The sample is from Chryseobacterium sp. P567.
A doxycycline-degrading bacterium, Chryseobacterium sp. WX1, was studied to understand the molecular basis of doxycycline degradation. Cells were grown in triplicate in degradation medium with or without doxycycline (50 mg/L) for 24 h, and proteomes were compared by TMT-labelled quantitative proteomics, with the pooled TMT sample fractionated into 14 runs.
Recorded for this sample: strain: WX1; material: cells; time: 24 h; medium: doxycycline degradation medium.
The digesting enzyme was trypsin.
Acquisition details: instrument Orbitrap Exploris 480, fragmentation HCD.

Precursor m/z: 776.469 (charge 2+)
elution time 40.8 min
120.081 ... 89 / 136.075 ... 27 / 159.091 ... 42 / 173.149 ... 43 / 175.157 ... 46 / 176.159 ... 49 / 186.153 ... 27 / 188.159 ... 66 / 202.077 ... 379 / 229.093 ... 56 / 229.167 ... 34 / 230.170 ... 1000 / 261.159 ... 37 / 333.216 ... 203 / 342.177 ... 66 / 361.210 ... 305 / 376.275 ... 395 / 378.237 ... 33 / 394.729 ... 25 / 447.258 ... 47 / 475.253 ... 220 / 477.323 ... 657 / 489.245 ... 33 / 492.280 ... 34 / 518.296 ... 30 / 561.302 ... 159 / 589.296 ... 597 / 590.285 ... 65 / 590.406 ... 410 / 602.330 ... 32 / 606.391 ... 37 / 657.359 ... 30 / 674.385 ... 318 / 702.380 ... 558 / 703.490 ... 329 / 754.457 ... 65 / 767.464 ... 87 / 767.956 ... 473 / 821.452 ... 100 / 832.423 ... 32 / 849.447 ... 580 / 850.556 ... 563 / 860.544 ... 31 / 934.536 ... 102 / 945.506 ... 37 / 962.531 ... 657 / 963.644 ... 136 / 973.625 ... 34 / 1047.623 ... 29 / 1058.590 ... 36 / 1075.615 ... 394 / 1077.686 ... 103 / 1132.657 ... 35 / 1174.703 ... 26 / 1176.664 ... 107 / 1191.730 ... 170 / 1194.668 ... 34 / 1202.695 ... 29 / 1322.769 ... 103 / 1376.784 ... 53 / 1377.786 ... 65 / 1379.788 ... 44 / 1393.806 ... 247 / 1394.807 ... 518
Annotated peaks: imm(F) at 120.081, internal NN at 229.093, whole tag at 230.170, internal IF at 261.159, a1 at 333.216, internal NNI at 342.177, b1 at 361.210, y1 at 376.275, a2 at 447.258, b2 at 475.253, y2 at 477.323, internal NNIF at 489.245, a3 at 561.302, b3 at 589.296, y3 at 590.406, a4 at 674.385, b4 at 702.380, y4 at 703.490, p-H2O^2+ at 767.464, p-NH3^2+ at 767.956, a5 at 821.452, b5-NH3 at 832.423, b5 at 849.447, y5 at 850.556, a6 at 934.536, b6-NH3 at 945.506, b6 at 962.531, y6 at 963.644, a7 at 1047.623, b7-NH3 at 1058.590, b7 at 1075.615, y7 at 1077.686, y8-NH3 at 1174.703, b8 at 1176.664, y8 at 1191.730
Putative peptide: [+229.1629]-MNNIFLITK[+229.1629]
Confidence: secure
PTMs: a TMT 6/10/11-plex tag on the N-terminus and a TMT 6/10/11-plex tag on K9; Elemental formula: C66[13C]8H124N14[15N]2O17S; Monoisotopic mass: 1550.9260 Da; Backbone bonds with an ion: 8 of 8; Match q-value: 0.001; Precursor neutral mass: 1550.923 Da